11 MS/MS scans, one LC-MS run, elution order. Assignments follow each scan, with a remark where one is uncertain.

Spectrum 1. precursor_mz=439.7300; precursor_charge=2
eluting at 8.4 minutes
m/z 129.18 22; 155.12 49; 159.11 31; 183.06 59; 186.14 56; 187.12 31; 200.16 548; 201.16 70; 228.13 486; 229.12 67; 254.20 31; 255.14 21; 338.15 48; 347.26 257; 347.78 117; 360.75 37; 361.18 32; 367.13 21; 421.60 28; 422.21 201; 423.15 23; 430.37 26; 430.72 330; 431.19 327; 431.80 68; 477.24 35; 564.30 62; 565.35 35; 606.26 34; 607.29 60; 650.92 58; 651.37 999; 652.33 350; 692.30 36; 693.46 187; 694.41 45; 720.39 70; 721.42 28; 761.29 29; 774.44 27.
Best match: NISSATGTK (0.90)
Calculated mass: 877.4505 Da; Matched intensity: 56%; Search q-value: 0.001; Measured neutral mass: 877.445 Da
Ions assigned:
| m/z | ion |
|---|---|
| 477.24 | y5 |
| 564.30 | y6 |
| 651.37 | y7 |
| 228.13 | b2 |
| 129.18 | y1-18 |
| 200.16 | a2 |
| 430.72 | prec-18(2+) |
| 652.33 | y7 13C |

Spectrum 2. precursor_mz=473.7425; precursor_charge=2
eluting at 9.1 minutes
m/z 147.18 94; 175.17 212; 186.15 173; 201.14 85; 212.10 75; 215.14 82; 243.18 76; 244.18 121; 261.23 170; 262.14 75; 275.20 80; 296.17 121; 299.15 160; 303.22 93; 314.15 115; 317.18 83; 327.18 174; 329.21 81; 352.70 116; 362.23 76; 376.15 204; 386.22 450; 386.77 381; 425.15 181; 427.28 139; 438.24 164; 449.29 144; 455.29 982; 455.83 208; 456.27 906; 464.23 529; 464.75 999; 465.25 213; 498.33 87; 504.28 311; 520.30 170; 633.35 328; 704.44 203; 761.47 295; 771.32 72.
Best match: ELAEQTQK (0.99)
Calculated mass: 945.4767 Da; Matched intensity: 32%; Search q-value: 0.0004; Measured neutral mass: 945.470 Da
Ions assigned:
| m/z | ion |
|---|---|
| 147.18 | y1 |
| 275.20 | y2 |
| 376.15 | y3 |
| 504.28 | y4 |
| 633.35 | y5 |
| 317.18 | y5(2+) |
| 704.44 | y6 |
| 352.70 | y6(2+) |
| 243.18 | b2 |
| 314.15 | b3 |
| 296.17 | b3-18 |
| 425.15 | b4-18 |
| 215.14 | a2 |
| 464.75 | prec-18(2+) |

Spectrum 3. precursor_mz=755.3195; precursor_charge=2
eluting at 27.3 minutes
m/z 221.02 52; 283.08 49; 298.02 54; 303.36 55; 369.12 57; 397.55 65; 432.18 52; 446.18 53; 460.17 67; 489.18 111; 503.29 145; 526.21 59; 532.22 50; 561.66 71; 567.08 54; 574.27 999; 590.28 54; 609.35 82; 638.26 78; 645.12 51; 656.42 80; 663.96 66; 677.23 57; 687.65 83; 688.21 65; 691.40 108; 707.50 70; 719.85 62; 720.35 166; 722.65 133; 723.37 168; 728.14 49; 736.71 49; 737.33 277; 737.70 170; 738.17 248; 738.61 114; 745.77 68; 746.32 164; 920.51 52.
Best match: AGGEM[Oxidation]QSIC[Carbamidomethyl]AGGAER (0.90)
Calculated mass: 1508.6348 Da; Matched intensity: 18%; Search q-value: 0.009; Measured neutral mass: 1508.624 Da
Ions assigned:
| m/z | ion |
|---|---|
| 432.18 | y4 |
| 489.18 | y5 |
| 720.35 | y7 |
| 920.51 | y9 |
| 691.40 | y13(2+) |
| 719.85 | y14(2+) |
| 590.28 | b6 |
| 677.23 | b7 |
| 746.32 | prec-18(2+) |

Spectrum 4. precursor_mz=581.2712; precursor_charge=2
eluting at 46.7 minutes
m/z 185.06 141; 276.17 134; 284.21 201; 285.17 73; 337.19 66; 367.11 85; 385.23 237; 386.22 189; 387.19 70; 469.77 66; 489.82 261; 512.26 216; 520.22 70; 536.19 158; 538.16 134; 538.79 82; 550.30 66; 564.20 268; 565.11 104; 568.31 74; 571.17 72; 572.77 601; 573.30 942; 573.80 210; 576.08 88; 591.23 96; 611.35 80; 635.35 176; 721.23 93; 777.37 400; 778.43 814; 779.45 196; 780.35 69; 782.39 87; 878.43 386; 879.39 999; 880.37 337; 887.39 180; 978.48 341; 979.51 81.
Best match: SPVTGEWEEK (0.99)
Calculated mass: 1160.5350 Da; Matched intensity: 26%; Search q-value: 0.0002; Measured neutral mass: 1160.528 Da
Ions assigned:
| m/z | ion |
|---|---|
| 276.17 | y2 |
| 591.23 | y4 |
| 777.37 | y6 |
| 878.43 | y7 |
| 185.06 | b2 |
| 284.21 | b3 |
| 385.23 | b4 |
| 571.17 | b6 |
| 367.11 | b4-18 |
| 572.77 | prec-18(2+) |

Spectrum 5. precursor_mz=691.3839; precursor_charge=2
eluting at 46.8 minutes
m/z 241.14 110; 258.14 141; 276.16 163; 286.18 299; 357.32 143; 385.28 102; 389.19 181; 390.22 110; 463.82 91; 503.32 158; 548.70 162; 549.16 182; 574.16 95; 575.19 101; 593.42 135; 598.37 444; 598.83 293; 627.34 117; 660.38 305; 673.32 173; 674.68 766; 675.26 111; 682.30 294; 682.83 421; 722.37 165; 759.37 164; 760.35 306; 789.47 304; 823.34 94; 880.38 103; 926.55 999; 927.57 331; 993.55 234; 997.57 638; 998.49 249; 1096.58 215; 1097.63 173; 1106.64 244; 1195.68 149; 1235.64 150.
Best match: SVVVAHETGLIEK (0.99)
Calculated mass: 1380.7613 Da; Matched intensity: 67%; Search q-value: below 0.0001; Measured neutral mass: 1380.753 Da
Ions assigned:
| m/z | ion |
|---|---|
| 276.16 | y2 |
| 389.19 | y3 |
| 660.38 | y6 |
| 789.47 | y7 |
| 926.55 | y8 |
| 463.82 | y8(2+) |
| 997.57 | y9 |
| 1096.58 | y10 |
| 1195.68 | y11 |
| 598.37 | y11(2+) |
| 286.18 | b3 |
| 385.28 | b4 |
| 593.42 | b6 |
| 722.37 | b7 |
| 823.34 | b8 |
| 880.38 | b9 |
| 993.55 | b10 |
| 1106.64 | b11 |
| 1235.64 | b12 |
| 357.32 | a4 |
| 258.14 | a3 or y2-18 |
| 682.83 | prec-18(2+) |
| 927.57 | y8 13C |
| 998.49 | y9 13C |
| 1097.63 | y10 13C |

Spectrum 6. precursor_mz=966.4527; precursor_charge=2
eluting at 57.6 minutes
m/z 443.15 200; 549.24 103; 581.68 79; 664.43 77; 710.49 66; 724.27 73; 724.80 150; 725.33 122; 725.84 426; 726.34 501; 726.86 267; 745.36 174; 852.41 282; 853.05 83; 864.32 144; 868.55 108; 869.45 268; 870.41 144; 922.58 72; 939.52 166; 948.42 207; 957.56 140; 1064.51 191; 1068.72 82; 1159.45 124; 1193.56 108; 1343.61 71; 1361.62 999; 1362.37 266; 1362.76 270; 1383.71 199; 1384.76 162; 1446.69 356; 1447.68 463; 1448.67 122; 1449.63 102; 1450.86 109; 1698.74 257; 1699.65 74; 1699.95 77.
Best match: LDVDKPAEAESLDEADSK (0.99)
Calculated mass: 1930.9007 Da; Matched intensity: 45%; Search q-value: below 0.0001; Measured neutral mass: 1930.891 Da
Ions assigned:
| m/z | ion |
|---|---|
| 549.24 | y5 |
| 664.43 | y6 |
| 864.32 | y8 |
| 1064.51 | y10 |
| 1193.56 | y11 |
| 1361.62 | y13 |
| 745.36 | y14(2+) |
| 852.41 | y16(2+) |
| 443.15 | b4 |
| 868.55 | b8 |
| 939.52 | b9 |
| 1383.71 | b13 |
| 1698.74 | b16 |
| 1343.61 | y13-18 |
| 922.58 | b9-17 |
| 957.56 | prec-18(2+) |
| 1384.76 | b13 13C |
| 1699.65 | b16 13C |

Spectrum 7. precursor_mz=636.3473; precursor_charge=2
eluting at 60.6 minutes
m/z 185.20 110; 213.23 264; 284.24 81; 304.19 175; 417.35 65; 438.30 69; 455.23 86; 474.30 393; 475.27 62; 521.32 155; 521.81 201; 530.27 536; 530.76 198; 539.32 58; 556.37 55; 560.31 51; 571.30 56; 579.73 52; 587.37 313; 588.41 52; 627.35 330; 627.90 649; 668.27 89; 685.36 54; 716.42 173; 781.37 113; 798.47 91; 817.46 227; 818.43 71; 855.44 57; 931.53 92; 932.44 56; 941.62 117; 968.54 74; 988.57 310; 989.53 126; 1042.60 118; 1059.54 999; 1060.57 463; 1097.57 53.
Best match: LVAGNTELGIER (0.99)
Calculated mass: 1270.6881 Da; Matched intensity: 83%; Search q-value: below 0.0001; Measured neutral mass: 1270.680 Da
Ions assigned:
| m/z | ion |
|---|---|
| 304.19 | y2 |
| 417.35 | y3 |
| 474.30 | y4 |
| 587.37 | y5 |
| 716.42 | y6 |
| 817.46 | y7 |
| 931.53 | y8 |
| 988.57 | y9 |
| 1059.54 | y10 |
| 530.27 | y10(2+) |
| 579.73 | y11(2+) |
| 213.23 | b2 |
| 284.24 | b3 |
| 455.23 | b5 |
| 556.37 | b6 |
| 685.36 | b7 |
| 798.47 | b8 |
| 855.44 | b9 |
| 968.54 | b10 |
| 1097.57 | b11 |
| 1042.60 | y10-17 |
| 521.32 | y10-18(2+) |
| 438.30 | b5-17 |
| 539.32 | b6-17 |
| 668.27 | b7-17 |
| 781.37 | b8-17 |
| 185.20 | a2 |
| 627.35 | prec-18(2+) |
| 475.27 | y4 13C |
| 588.41 | y5 13C |
| 818.43 | y7 13C |
| 932.44 | y8 13C |
| 989.53 | y9 13C |
| 1060.57 | y10 13C |

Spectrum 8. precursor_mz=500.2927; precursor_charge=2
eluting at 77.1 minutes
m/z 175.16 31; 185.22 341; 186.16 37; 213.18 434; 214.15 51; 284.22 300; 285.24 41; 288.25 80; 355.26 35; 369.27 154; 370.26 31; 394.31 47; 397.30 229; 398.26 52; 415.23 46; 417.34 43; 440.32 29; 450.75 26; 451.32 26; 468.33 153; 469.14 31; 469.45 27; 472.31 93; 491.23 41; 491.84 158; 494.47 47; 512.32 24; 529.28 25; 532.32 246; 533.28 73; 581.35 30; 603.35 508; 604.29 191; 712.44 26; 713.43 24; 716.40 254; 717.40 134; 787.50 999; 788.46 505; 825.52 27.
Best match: VLALADELR (0.99)
Calculated mass: 998.5760 Da; Matched intensity: 87%; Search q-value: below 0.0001; Measured neutral mass: 998.571 Da
Ions assigned:
| m/z | ion |
|---|---|
| 175.16 | y1 |
| 288.25 | y2 |
| 417.34 | y3 |
| 532.32 | y4 |
| 603.35 | y5 |
| 716.40 | y6 |
| 787.50 | y7 |
| 394.31 | y7(2+) |
| 450.75 | y8(2+) |
| 213.18 | b2 |
| 284.22 | b3 |
| 397.30 | b4 |
| 468.33 | b5 |
| 712.44 | b7 |
| 825.52 | b8 |
| 185.22 | a2 |
| 369.27 | a4 |
| 440.32 | a5 |
| 398.26 | b4 13C |
| 469.14 | b5 13C |
| 533.28 | y4 13C |
| 604.29 | y5 13C |
| 717.40 | y6 13C |
| 788.46 | y7 13C |

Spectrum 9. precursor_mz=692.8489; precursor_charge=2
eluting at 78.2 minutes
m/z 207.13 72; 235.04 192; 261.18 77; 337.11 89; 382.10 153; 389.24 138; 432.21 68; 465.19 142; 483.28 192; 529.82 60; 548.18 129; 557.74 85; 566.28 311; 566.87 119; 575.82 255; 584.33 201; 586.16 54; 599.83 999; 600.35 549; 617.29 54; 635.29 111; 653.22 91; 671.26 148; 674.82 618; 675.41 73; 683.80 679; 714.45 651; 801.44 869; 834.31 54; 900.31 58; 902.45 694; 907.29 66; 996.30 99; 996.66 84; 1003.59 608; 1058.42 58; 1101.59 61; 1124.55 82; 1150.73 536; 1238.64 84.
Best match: YAFTTSPEVLEK (0.99)
Calculated mass: 1383.6922 Da; Matched intensity: 71%; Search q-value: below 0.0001; Measured neutral mass: 1383.683 Da
Ions assigned:
| m/z | ion |
|---|---|
| 389.24 | y3 |
| 617.29 | y5 |
| 714.45 | y6 |
| 801.44 | y7 |
| 902.45 | y8 |
| 1003.59 | y9 |
| 1150.73 | y10 |
| 575.82 | y10(2+) |
| 235.04 | b2 |
| 382.10 | b3 |
| 483.28 | b4 |
| 584.33 | b5 |
| 671.26 | b6 |
| 996.30 | b9 |
| 1238.64 | b11 |
| 600.35 | y5-17 |
| 566.87 | y10-18(2+) |
| 465.19 | b4-18 |
| 566.28 | b5-18 |
| 653.22 | b6-18 |
| 207.13 | a2 |
| 683.80 | prec-18(2+) |

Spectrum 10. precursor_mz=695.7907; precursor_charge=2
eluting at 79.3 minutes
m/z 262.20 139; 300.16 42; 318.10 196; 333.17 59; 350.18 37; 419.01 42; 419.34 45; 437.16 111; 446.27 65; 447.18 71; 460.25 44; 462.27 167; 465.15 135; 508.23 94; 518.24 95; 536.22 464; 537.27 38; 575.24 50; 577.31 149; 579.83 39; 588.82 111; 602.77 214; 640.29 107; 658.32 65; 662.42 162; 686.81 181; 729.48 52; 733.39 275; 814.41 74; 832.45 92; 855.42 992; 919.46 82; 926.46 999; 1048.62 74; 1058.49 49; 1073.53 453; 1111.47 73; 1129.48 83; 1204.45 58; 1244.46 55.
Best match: ADMFAYDDSIDK (0.99)
Calculated mass: 1389.5758 Da; Matched intensity: 77%; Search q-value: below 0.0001; Measured neutral mass: 1389.567 Da
Ions assigned:
| m/z | ion |
|---|---|
| 262.20 | y2 |
| 462.27 | y4 |
| 577.31 | y5 |
| 855.42 | y7 |
| 926.46 | y8 |
| 1073.53 | y9 |
| 1204.45 | y10 |
| 602.77 | y10(2+) |
| 318.10 | b3 |
| 465.15 | b4 |
| 536.22 | b5 |
| 814.41 | b7 |
| 1129.48 | b10 |
| 1244.46 | b11 |
| 419.34 | y7-18(2+) |
| 300.16 | b3-18 |
| 447.18 | b4-18 |
| 518.24 | b5-18 |
| 1111.47 | b10-18 |
| 437.16 | a4 |
| 508.23 | a5 |
| 686.81 | prec-18(2+) |

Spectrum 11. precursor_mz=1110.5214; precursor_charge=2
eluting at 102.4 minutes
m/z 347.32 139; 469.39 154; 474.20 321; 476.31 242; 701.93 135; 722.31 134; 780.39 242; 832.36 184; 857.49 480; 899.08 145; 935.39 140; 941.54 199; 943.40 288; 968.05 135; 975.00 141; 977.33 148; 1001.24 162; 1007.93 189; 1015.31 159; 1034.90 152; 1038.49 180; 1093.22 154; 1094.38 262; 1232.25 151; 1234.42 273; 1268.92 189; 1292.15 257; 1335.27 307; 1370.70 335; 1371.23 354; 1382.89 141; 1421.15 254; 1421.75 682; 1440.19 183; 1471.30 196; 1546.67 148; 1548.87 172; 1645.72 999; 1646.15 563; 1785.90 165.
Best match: SC[Carbamidomethyl]EVVPAC[Carbamidomethyl]LSSADGLSLPMAR (0.70)
Measured neutral mass: 2219.028 Da
Ions assigned:
| m/z | ion |
|---|---|
| 474.20 | y4 |
| 1548.87 | y15 |
| 1645.72 | y16 |
| 476.31 | b4 |
| 1546.67 | b15 |
| 941.54 | y9-18 |

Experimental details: This one is from Prymnesium parvum. Experimental condition: strain: 12B1; material: lyophilized cell pellet; extract: tryptic peptides (urea/SDS lysate). Peptides were produced with trypsin as the protease. Instrument used: Orbitrap Fusion. Fragmentation used: CID. MS2 resolution: low (0.5 m/z tolerance).